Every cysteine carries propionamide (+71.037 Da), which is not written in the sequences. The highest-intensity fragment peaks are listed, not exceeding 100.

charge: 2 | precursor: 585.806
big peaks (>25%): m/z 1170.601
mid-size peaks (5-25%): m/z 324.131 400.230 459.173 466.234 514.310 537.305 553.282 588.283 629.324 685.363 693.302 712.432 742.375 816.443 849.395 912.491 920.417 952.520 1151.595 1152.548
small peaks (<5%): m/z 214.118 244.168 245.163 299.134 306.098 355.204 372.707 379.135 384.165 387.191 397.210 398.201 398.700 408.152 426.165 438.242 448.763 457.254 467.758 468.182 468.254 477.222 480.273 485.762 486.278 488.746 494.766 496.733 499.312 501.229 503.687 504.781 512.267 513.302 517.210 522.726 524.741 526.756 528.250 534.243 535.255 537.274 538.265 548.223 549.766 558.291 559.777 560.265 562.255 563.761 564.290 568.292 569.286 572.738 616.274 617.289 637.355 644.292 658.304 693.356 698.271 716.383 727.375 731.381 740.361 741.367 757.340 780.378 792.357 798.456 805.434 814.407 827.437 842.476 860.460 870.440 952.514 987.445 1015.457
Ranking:
1. AEEEKAPATPK, high
Modified residues: none
Elemental formula: C50H83N13O19
Intensity explained: 24%
Bond coverage: 4 of 10
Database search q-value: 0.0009
Peak annotations: 244.168: y_2 | 459.173: b_4 | 485.762: y_9++ | 513.302: y_5 | 658.304: b_6 | 712.432: y_7 | 952.514: y_9-H2O | 1170.601: precursor

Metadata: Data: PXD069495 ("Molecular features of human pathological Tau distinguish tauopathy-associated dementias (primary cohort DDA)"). The material is from Homo sapiens. Recorded for this sample: material: cerebral cortex; clinical group: Alzheimer disease; extract: sarkosyl-insoluble fraction. Digestion protease: trypsin. The spectra were recorded on timsTOF Pro.